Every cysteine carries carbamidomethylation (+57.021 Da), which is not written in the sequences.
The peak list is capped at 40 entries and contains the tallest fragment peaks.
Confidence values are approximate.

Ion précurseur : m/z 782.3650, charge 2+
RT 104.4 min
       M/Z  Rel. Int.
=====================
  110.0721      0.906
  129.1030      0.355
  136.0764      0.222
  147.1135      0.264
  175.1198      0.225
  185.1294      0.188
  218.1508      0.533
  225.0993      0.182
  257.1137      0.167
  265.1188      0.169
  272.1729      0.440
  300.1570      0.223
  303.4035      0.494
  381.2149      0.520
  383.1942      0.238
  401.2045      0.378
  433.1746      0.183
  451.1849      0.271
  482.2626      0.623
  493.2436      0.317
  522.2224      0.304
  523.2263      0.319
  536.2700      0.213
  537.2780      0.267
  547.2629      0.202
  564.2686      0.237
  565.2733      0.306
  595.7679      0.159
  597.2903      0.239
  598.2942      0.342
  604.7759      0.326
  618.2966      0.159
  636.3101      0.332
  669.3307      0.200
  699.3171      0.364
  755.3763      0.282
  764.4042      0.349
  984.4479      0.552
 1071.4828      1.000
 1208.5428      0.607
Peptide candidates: {"(+27.99)-DIVHSGLDYTMER": 0.60}
Observed mass: 1562.715 Da
Fragment ions: imm H at 110.0721, imm Y at 136.0764, y1+ at 175.1198, b2+ at 257.1137, b4+ at 493.2436, y10-H2O++ at 595.7679, y10++ at 604.7759, y5+ at 699.3171, y8+ at 984.4479, y9+ at 1071.4828, y10+ at 1208.5428

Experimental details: Sampled organism(s): Drosophila melanogaster. Proteins were subjected to digestion with trypsin. MS/MS fragmentation: HCD.